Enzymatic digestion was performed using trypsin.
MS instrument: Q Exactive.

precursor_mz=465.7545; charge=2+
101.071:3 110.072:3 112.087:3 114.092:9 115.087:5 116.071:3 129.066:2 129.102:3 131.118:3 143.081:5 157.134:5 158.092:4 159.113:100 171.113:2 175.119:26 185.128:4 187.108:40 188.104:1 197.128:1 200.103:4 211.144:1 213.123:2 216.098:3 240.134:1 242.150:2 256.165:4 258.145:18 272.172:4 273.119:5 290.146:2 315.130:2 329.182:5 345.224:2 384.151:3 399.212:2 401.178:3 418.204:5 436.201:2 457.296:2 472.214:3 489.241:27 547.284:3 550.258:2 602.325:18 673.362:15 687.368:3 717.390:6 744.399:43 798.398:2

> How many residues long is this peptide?
Peptide length = 9 residues.

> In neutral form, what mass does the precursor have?
Multiplying (m/z − 1.00728) by 2 gives a neutral mass of 929.494 Da.

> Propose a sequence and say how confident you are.
- SVAAIAQDR (99%)

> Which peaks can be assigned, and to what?
y1	175.119
y2	290.146
y3	418.204
y4	489.241
y5	602.325
y6	673.362
y7	744.399
b2	187.108
b3	258.145
b4	329.182
y1-17	158.092
y2-17	273.119
y3-17	401.178
y4-17	472.214
b3-18	240.134
a2	159.113
AA-28 internal	115.087
AA internal	143.081
AI-28 internal	157.134
VA internal	171.113
AI internal	185.128
AQ internal	200.103
VAA internal	242.150
AAI internal	256.165
AQD internal	315.130
imm. Q	101.071
imm. R-17	112.087

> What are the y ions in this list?
y1, y2, y3, y4, y5, y6 and y7.

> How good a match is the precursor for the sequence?
Against the calculated m/z of 465.7538, the error is +1.5 ppm.

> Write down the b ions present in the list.
b2, b3 and b4.